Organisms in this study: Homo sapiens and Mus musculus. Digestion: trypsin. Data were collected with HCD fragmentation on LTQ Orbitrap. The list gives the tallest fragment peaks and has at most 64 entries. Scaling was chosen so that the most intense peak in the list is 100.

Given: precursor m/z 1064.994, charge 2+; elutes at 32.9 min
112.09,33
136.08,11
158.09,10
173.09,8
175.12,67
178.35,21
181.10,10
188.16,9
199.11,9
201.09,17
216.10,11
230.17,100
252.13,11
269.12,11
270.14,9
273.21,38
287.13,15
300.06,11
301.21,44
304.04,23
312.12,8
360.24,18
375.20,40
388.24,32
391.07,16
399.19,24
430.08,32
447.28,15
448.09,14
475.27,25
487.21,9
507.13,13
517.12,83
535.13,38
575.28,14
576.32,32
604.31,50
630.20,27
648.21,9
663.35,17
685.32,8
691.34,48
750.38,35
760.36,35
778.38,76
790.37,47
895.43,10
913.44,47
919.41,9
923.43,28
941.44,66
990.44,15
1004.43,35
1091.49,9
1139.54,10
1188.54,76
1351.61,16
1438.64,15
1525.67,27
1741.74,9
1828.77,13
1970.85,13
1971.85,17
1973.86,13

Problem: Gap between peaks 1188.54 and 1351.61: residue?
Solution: That is a gap of 163.07, so it matches tyrosine (Y) (residue mass 163.06).

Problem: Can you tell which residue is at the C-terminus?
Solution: R, that is, arginine.

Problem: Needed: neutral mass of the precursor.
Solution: Multiplying (m/z − 1.00728) by 2 gives a neutral mass of 2127.973 Da.

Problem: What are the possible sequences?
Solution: (tmt)-ASSESSYPTAESQAEAER (prob. 99%)

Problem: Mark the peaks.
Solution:
112.09 → immonium R-NH3
136.08 → immonium Y
158.09 → y1-NH3+
173.09 → internal TA
175.12 → y1+
181.10 → internal PT-H2O
199.11 → internal PT
201.09 → internal AE
216.10 → internal SQ
230.17 → intact tag
252.13 → internal PTA-H2O
270.14 → internal PTA
273.21 → a1+
287.13 → y2-NH3+
301.21 → b1+
360.24 → a2+
375.20 → y3+
388.24 → b2+
399.19 → internal PTAE
447.28 → a3+
475.27 → b3+
487.21 → y4-NH3+
575.28 → y5+
576.32 → a4+
604.31 → b4+
663.35 → a5+
691.34 → b5+
750.38 → a6+
760.36 → b6-H2O+
778.38 → b6+
790.37 → y7+
913.44 → a7+
919.41 → y8+
923.43 → b7-H2O+
941.44 → b7+
990.44 → y9+
1091.49 → y10+
1139.54 → b9+
1188.54 → y11+
1351.61 → y12+
1438.64 → y13+
1525.67 → y14+
1741.74 → y16+
1828.77 → y17+

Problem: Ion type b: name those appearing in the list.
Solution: b1, b2, b3, b4, b5, b6, b7 and b9.

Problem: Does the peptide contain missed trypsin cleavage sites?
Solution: No, none.

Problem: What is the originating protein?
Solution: mRNA export factor GLE1 (GLE1, Q53GS7, Homo sapiens), residues 296 to 313.

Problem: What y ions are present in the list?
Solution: y1, y3, y5, y7, y8, y9, y10, y11, y12, y13, y14, y16 and y17.